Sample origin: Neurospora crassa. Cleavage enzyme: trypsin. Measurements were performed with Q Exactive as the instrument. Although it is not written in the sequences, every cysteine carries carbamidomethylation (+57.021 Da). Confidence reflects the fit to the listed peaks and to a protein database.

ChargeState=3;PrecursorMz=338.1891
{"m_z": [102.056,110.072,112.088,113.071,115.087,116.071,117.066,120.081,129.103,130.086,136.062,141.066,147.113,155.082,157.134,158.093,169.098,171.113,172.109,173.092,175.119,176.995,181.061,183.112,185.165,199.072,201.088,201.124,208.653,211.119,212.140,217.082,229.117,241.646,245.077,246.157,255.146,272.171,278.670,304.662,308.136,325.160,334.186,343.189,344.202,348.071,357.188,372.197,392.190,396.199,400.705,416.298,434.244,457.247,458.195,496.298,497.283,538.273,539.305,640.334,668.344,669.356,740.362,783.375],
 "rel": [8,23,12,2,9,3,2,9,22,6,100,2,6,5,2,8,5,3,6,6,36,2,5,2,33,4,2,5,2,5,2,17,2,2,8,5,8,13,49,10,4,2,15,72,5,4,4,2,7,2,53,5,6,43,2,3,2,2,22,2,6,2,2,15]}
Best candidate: VIDEGRAPR
How sure: 0.99
Elemental formula: C42H73N15O14; Theoretical neutral mass: 1011.5461 Da; Precursor error: -0.7 ppm; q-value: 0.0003; Source protein: Tyrosine--tRNA ligase (NCU07755, Q7S1S3); Residues: 49-57; Neutral mass: 1011.545 Da
Peaks accounted for: 175.119 is y1, 272.171 is y2, 172.109 is y3 2+, 278.670 is y5 2+, 343.189 is y6 2+, 400.705 is y7 2+, 457.247 is y8 2+, 158.093 is y1-NH3, 255.146 is y2-NH3, 241.646 is y4-NH3 2+, 539.305 is y5-NH3, 668.344 is y6-NH3, 334.186 is y6-H2O 2+, 783.375 is y7-NH3, 392.190 is y7-NH3 2+, 185.165 is a2, 169.098 is AP internal, 201.124 is ID-CO internal, 217.082 is DE-CO internal, 229.117 is ID internal, 245.077 is DE internal, 102.056 is imm(E), 112.088 is imm(R-NH3)